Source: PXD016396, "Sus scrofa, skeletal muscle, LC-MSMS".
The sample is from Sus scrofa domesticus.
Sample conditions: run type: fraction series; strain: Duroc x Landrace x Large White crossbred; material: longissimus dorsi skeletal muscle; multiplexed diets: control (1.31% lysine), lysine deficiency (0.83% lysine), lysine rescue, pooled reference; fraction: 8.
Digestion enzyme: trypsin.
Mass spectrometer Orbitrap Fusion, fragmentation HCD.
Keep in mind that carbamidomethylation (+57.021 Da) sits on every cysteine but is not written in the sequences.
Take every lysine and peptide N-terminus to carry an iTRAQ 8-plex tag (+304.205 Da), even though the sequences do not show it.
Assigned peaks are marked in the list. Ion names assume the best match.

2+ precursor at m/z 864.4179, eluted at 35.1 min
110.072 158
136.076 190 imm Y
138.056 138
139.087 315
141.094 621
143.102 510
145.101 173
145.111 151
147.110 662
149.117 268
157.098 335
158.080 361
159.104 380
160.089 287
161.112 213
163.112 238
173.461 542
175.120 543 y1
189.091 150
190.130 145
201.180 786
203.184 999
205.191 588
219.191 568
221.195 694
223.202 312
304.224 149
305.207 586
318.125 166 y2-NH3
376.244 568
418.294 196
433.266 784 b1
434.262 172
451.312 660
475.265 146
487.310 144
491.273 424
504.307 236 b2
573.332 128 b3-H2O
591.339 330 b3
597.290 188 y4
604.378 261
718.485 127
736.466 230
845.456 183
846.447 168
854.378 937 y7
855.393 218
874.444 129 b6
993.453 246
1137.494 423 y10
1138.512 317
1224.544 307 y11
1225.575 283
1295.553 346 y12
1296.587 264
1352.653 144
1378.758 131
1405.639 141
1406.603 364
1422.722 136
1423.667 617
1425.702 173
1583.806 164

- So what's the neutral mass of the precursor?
  The value is 1726.821 Da, the product of (m/z − 1.00728) and 2.

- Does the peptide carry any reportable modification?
  No, there is none to report.

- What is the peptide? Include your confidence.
  QASPADAGEYVCR
Match probability: 0.99